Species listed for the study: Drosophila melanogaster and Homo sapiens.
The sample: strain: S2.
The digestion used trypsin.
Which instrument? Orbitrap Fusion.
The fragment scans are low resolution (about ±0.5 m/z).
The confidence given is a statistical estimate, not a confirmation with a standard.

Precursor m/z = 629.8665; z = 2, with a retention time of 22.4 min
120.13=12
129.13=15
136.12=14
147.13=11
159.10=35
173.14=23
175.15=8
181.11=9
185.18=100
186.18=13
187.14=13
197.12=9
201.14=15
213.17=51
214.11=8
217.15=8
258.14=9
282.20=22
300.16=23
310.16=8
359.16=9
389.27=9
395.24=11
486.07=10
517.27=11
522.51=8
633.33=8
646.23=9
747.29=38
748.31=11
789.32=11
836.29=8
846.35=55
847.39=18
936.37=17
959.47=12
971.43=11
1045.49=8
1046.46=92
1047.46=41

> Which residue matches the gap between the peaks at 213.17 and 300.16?
Observed difference: 86.99. Matching residue: serine (S). Residue mass: 87.03.

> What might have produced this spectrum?
LVSIVTEQLEK (very strong, 99%)

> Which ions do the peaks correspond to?
147.13 [y1], 389.27 [y3], 517.27 [y4], 646.23 [y5], 747.29 [y6], 846.35 [y7], 959.47 [y8], 1046.46 [y9], 213.17 [b2], 300.16 [b3], 129.13 [y1-18], 258.14 [y2-18], 282.20 [b3-18], 395.24 [b4-18], 185.18 [a2], 748.31 [y6 isotope], 847.39 [y7 isotope], 1047.46 [y9 isotope]

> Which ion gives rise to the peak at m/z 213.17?
The ion at m/z 213.17 is b2, corresponding to the first 2 residues (LV), charge 1+.

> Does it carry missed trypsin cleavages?
No.

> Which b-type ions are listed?
b2 and b3.

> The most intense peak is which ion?
For m/z 185.18, the assignment is a2: the first 2 residues (LV), charge 1+, minus CO.